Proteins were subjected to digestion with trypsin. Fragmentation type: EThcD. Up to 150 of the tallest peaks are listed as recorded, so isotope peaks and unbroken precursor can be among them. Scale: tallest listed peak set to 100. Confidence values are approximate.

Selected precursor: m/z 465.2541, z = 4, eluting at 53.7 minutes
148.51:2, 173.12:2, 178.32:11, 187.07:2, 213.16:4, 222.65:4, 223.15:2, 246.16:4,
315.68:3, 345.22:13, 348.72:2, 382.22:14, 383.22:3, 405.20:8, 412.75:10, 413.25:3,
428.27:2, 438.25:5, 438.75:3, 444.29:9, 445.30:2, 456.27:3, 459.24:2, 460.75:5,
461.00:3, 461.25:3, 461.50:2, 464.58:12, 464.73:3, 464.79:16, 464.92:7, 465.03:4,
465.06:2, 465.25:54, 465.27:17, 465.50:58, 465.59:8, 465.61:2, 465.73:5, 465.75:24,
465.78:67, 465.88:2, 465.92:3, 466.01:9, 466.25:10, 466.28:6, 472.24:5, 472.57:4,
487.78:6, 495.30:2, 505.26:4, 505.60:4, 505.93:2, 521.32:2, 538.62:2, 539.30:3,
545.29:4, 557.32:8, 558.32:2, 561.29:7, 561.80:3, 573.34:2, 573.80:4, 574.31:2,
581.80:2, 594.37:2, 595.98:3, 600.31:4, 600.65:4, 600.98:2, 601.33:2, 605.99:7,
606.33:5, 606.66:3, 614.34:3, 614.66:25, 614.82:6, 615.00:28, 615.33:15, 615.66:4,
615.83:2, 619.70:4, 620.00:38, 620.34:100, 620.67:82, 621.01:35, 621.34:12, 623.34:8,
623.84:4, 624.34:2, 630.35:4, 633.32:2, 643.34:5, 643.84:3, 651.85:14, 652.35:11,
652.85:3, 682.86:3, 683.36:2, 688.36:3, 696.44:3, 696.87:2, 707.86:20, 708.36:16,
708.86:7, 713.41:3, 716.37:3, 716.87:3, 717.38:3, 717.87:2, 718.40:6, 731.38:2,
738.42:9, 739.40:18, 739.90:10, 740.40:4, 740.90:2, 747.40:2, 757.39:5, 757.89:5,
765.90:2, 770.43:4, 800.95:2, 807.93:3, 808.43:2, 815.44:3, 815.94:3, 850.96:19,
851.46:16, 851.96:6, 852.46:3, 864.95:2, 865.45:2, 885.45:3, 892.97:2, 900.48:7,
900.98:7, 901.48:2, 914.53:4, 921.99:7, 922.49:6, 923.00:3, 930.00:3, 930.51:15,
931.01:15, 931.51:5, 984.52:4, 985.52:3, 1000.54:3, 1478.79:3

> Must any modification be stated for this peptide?
No modification to report.

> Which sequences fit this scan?
LGGHLVSGHVDGVGEVVAR (prob. 99%)

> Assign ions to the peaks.
246.16 (y2) | 345.22 (y3) | 173.12 (y3^2+) | 444.29 (y4) | 222.65 (y4^2+) | 573.34 (y5) | 630.35 (y6) | 315.68 (y6^2+) | 1000.54 (y10) | 747.40 (y15^2+) | 428.27 (z4) | 557.32 (z5) | 713.41 (z7) | 770.43 (z8) | 885.45 (z9) | 984.52 (z10) | 561.29 (z11^2+) | 633.32 (z13^2+) | 682.86 (z14^2+) | 739.40 (z15^2+) | 807.93 (z16^2+) | 864.95 (z18^2+) | 643.34 (b14^2+) | 707.86 (b15^2+) | 472.24 (b15^3+) | 757.39 (b16^2+) | 505.26 (b16^3+) | 382.22 (c4) | 495.30 (c5) | 594.37 (c6) | 738.42 (c8) | 438.25 (c9^2+) | 487.78 (c10^2+) | 545.29 (c11^2+) | 573.80 (c12^2+) | 623.34 (c13^2+) | 651.85 (c14^2+) | 716.37 (c15^2+) | 765.90 (c16^2+) | 815.44 (c17^2+) | 850.96 (c18^2+) | 1478.79 (z15+H) | 460.75 (precursor-H2O^4+) | 465.25 (precursor^4+) | 620.00 (precursor^3+) | 187.07 (internal GE) | 213.16 (internal LV) | 223.15 (y4^2+ M+1) | 383.22 (c4 M+1) | 438.75 (c9^2+ M+1) | 445.30 (y4 M+1) | 461.00 (precursor-H2O^4+ M+1) | 461.25 (precursor-H2O^4+ M+2) | 461.50 (precursor-H2O^4+ M+3) | 465.50 (precursor^4+ M+1) | 472.57 (b15^3+ M+1) | 505.60 (b16^3+ M+1) | 505.93 (b16^3+ M+2) | 558.32 (z5 M+1) | 561.80 (z11^2+ M+1) | 574.31 (c12^2+ M+1) | 623.84 (c13^2+ M+1) | 624.34 (c13^2+ M+2) | 643.84 (b14^2+ M+1) | 652.35 (c14^2+ M+1) | 652.85 (c14^2+ M+2) | 683.36 (z14^2+ M+1) | 708.36 (b15^2+ M+1) | 708.86 (b15^2+ M+2) | 716.87 (c15^2+ M+1) | 717.38 (c15^2+ M+2) | 717.87 (c15^2+ M+3) | 739.90 (z15^2+ M+1) | 740.40 (z15^2+ M+2) | 740.90 (z15^2+ M+3) | 757.89 (b16^2+ M+1) | 808.43 (z16^2+ M+1) | 815.94 (c17^2+ M+1) | 851.46 (c18^2+ M+1) | 851.96 (c18^2+ M+2) | 852.46 (c18^2+ M+3) | 865.45 (z18^2+ M+1) | 985.52 (z10 M+1)

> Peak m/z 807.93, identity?
You are looking at z16^2+ at m/z 807.93, which corresponds to the last 16 residues (HLVSGHVDGVGEVVAR), charge 2+.